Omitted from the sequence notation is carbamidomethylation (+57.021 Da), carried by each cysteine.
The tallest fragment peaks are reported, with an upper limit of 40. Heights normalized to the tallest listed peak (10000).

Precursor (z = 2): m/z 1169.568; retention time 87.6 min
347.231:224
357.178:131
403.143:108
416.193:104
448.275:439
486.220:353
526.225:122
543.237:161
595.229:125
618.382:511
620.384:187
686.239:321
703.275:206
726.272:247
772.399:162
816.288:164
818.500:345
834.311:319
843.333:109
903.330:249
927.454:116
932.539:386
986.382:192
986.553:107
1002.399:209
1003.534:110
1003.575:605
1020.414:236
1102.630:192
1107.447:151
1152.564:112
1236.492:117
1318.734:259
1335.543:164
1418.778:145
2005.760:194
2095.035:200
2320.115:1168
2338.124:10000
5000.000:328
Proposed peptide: QDLEGCMSVSEVANSLGLTSLK (toss-up); else QDLEGCMSVSEVANSIGLTSLK (toss-up)
Assignments for the leading candidate:
347.231: y3
448.275: y4
618.382: y6
818.500: y8
932.539: y9
1003.575: y10
1102.630: y11
1318.734: y13
2095.035: y20
357.178: b3
486.220: b4
543.237: b5
703.275: b6
834.311: b7
1020.414: b9
1107.447: b10
1236.492: b11
1335.543: b12
986.553: y10-NH3
526.225: b5-NH3
686.239: b6-NH3
816.288: b7-H2O
903.330: b8-H2O
1002.399: b9-H2O
2338.124: precursor

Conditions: The origin of the sample is Adineta vaga. The sample: material: whole animal soluble protein extract. The proteins underwent trypsin digestion. Instrument of acquisition: timsTOF Pro.